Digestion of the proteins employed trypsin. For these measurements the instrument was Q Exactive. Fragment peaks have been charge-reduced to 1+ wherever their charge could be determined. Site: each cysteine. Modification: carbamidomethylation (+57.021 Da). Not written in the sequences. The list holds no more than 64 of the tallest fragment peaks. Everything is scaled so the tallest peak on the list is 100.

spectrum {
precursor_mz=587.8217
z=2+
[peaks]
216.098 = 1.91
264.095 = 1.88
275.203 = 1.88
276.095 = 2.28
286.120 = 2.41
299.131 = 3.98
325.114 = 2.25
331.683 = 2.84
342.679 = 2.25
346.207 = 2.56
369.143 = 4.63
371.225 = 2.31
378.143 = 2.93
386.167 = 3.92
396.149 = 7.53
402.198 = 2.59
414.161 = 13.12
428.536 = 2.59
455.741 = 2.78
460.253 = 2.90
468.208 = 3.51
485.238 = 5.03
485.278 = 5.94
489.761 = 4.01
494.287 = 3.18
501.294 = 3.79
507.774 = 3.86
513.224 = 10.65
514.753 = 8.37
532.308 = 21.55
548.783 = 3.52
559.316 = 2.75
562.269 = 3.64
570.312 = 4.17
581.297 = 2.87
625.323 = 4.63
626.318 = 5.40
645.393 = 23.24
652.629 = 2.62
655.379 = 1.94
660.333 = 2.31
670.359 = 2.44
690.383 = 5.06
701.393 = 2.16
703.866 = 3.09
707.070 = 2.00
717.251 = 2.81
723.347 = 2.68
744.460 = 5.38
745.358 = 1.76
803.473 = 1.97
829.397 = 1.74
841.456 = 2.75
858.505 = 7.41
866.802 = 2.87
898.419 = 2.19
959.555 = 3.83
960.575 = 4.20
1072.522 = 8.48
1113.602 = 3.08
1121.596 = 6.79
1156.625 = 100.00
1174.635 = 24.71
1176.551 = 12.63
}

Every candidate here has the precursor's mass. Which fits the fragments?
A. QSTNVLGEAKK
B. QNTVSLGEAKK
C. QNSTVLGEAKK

Best fit: A
Count of matched b and y ions: 8 for A, 4 for B and 5 for C.

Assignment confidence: very high
Peak annotations: 216.098 b2, 275.203 y2, 299.131 b3-H2O, 402.198 internal STNV, 414.161 b4-NH3, 513.224 b5-NH3, 532.308 y5, 625.323 b6-H2O, 626.318 b6-NH3, 645.393 y6, 744.460 y7, 829.397 b8, 858.505 y8, 959.555 y9, 1174.635 parent